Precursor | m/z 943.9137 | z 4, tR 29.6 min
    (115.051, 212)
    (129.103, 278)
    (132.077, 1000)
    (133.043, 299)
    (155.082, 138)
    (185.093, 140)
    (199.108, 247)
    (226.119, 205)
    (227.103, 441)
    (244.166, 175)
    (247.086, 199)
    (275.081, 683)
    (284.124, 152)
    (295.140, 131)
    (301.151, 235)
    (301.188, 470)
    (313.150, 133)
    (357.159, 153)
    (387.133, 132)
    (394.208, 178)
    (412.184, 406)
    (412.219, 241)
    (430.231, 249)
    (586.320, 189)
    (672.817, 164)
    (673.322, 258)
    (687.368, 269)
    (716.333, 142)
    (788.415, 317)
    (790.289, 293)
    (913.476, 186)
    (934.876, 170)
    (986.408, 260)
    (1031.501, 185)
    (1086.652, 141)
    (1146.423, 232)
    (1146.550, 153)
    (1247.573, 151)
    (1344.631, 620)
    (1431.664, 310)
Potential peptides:
  NC[Carbamidomethyl]PGASVPKDEC[Carbamidomethyl]C[Carbamidomethyl]PVC[Carbamidomethyl]PEGQVSPTDDQTTGVEGPK [very likely, 90%]
Chemical formula: C152H242N44O60S4
Calculated monoisotopic mass: 3771.6121 Da
Precursor mass error: +3.6 ppm
Organism: Equus caballus
Order taken from the database: N1-C2, P3-V21, T24-D25, D26-Q27, G30-V31, P34-K35
Matched peaks:
129.10,y1-18
133.04,imm(C(cam))
155.08,int. PG
185.09,int. SP
199.11,int. PT
226.12,int. PGA
227.10,int. PE
244.17,y2
247.09,a2
275.08,b2
284.12,int. PEG
301.19,y3
313.15,int. PGAS
357.16,int. C[Carbamidomethyl]PV
387.13,int. C[Carbamidomethyl]PE
412.18,int. PEGQ
412.22,y4-18
430.23,y4
586.32,y6
672.82,y13^2+
673.32,y13^2+ iso1
687.37,y7
716.33,y14^2+
788.42,y8
790.29,int. PKDEC[Carbamidomethyl]C[Carbamidomethyl]
1031.50,y10
1247.57,y12
1344.63,y13
1431.66,y14

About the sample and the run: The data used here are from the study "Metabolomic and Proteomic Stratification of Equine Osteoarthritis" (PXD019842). Derived from Equus caballus. Conditions of this sample: material: synovial fluid; extract: native (no depletion). Enzymatic digestion was performed using trypsin. The experiment used Q Exactive as its mass spectrometer.